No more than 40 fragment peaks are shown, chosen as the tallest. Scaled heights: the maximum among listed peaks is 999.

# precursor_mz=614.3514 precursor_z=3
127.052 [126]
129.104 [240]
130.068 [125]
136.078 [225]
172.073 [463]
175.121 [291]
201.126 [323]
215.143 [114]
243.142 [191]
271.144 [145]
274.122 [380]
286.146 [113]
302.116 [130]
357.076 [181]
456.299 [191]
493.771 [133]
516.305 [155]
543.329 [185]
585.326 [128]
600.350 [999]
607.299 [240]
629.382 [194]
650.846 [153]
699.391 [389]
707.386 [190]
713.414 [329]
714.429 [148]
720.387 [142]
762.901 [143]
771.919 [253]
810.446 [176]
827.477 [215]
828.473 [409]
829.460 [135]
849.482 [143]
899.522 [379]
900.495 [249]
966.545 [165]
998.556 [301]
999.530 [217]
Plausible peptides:
1. GNVSLSTAIVADLGSPLAR - 0.90
Modifications: none; Elemental formula: C79H137N23O27; Calculated monoisotopic mass: 1840.0054 Da; Error: +14.6 ppm; Matched intensity: 40%; Bonds covered: 9 of 18; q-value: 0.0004; Protein: Major facilitator superfamily domain-containing protein 10 (MFSD10, Q14728)
Explained peaks: y1 = 175.121 | y4 = 456.299 | y5 = 543.329 | y6 = 600.350 | y8 = 828.473 | y9 = 899.522 | y10 = 998.556 | b2 = 172.073 | b3 = 271.144 | y8-H2O = 810.446 | a3 = 243.142

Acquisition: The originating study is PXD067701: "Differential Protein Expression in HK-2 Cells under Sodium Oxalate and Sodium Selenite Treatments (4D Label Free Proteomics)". In terms of species, the sample is from Homo sapiens. The sample: strain: HK-2; material: cells. Proteins were subjected to digestion with trypsin. Mass spectrometer Q Exactive, fragmentation HCD.